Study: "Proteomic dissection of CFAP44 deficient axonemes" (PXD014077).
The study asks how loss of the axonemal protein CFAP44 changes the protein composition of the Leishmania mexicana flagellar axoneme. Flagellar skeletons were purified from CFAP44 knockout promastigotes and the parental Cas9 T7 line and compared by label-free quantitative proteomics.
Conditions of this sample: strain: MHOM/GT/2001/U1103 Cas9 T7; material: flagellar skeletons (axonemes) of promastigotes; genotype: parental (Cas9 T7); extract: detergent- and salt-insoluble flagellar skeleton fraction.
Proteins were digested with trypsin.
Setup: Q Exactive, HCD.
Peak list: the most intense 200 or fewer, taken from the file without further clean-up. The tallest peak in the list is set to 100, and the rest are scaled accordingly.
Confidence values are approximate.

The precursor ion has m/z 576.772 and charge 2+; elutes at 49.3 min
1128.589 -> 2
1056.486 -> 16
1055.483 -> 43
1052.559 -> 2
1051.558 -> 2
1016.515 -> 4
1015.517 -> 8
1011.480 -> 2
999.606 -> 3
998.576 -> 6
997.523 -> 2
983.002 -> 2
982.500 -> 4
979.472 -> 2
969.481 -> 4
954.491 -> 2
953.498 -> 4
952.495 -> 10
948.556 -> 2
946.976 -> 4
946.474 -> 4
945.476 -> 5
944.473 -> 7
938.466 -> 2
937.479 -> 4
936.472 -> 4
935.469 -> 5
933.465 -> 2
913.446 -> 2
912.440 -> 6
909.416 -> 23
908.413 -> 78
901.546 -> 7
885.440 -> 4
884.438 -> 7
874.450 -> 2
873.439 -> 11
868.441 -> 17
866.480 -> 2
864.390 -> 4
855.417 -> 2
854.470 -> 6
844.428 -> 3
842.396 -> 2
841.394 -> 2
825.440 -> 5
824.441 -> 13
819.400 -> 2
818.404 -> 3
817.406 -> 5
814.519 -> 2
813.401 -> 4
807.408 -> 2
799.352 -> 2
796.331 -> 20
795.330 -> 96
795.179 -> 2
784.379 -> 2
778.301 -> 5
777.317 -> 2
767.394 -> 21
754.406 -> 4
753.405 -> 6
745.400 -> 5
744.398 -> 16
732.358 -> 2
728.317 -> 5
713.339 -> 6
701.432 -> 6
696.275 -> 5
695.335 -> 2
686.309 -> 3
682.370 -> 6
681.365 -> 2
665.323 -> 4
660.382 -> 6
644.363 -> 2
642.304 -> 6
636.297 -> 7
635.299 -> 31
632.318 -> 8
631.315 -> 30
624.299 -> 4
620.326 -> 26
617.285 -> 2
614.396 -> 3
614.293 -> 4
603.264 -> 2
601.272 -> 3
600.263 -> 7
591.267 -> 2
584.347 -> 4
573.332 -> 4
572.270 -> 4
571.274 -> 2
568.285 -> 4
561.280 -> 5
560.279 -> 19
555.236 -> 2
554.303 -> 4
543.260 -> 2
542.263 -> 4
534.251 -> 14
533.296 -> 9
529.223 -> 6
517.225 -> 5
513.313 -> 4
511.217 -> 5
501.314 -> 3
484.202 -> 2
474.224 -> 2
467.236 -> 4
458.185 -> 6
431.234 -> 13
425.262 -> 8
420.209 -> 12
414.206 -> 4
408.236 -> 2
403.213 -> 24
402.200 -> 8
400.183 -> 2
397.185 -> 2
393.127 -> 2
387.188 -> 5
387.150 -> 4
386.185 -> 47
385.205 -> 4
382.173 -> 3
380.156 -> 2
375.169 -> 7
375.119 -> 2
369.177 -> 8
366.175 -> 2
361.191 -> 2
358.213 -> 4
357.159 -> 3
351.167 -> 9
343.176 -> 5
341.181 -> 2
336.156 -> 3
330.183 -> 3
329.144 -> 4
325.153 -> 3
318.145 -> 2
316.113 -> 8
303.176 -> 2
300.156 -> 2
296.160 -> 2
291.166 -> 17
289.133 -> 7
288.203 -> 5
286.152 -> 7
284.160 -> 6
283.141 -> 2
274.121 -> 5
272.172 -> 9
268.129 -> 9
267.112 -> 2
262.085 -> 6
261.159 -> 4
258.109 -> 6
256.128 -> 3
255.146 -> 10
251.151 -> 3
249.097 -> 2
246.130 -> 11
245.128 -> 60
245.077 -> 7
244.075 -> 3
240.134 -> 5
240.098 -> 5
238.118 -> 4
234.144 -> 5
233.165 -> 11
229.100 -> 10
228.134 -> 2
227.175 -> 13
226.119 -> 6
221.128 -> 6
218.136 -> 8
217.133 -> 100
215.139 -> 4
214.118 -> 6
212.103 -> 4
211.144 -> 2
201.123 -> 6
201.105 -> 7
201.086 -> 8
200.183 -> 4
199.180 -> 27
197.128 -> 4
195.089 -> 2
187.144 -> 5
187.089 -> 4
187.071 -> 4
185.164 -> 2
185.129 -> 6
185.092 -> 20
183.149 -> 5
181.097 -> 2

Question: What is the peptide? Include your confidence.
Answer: {"PFIC(cam)TMPMR": "confident, 99%"}

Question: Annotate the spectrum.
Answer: MP-CO internal = 201.11; a2 = 217.13; a2 isotope = 218.14; MP internal = 229.10; FI-CO internal = 233.17; C(cam)T-H2O internal = 244.08; b2 = 245.13; b2 isotope = 246.13; FI internal = 261.16; C(cam)T internal = 262.09; IC(cam) internal = 274.12; y2-NH3 = 289.13; IC(cam)T-H2O internal = 357.16; b3 = 358.21; IC(cam)T internal = 375.17; y3-NH3 = 386.19; y3-NH3 isotope = 387.19; C(cam)TM internal = 393.13; y3 = 403.21; y4-NH3 = 517.23; y4 = 534.25; y5-H2O = 617.29; y5 = 635.30; y5 isotope = 636.30; y6-H2O = 777.32; y6-NH3 = 778.30; y6 = 795.33; y6 isotope = 796.33; y7 = 908.41; y7 isotope = 909.42; y8 = 1055.48; y8 isotope = 1056.49